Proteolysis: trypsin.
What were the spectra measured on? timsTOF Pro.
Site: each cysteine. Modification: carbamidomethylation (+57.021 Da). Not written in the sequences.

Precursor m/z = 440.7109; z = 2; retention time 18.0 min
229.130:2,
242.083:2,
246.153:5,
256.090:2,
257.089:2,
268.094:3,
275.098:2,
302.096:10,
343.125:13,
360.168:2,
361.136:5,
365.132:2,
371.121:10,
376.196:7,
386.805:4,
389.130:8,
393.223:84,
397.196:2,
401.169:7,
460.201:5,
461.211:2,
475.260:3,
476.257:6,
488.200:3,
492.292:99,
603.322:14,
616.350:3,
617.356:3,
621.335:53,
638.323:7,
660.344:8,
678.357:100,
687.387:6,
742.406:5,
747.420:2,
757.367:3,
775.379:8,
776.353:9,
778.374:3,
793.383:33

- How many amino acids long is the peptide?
  The peptide has 8 residues.

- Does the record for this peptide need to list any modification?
  Yes, as follows: deamidation on N2.

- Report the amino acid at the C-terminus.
  Arginine [R].

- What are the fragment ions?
  y2+ 246.153
y3+ 393.223
y4+ 492.292
y5+ 621.335
y6+ 678.357
y7+ 793.383
y7++ 397.196
b4+ 389.130
b5+ 488.200
y2-NH3+ 229.130
y3-NH3+ 376.196
y5-H2O+ 603.322
y6-H2O+ 660.344
y7-H2O+ 775.379
y7-NH3+ 776.353
b4-H2O+ 371.121
a4+ 361.136
a5+ 460.201
int. N[Deamidated]GE 302.096
int. N[Deamidated]GEV 401.169

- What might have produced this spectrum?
  SN[Deamidated]GEVFAR
Match confidence: confident, 99%
Runners-up: none in contention

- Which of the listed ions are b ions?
  b4 and b5.

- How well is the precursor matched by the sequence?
  The error is -1.6 ppm, given a calculated m/z of 440.7116.

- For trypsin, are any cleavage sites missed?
  Count: 0.

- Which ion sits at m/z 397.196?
  m/z: 397.196 | Ion: y7++ | Description: the last 7 residues (NGEVFAR), charge 2+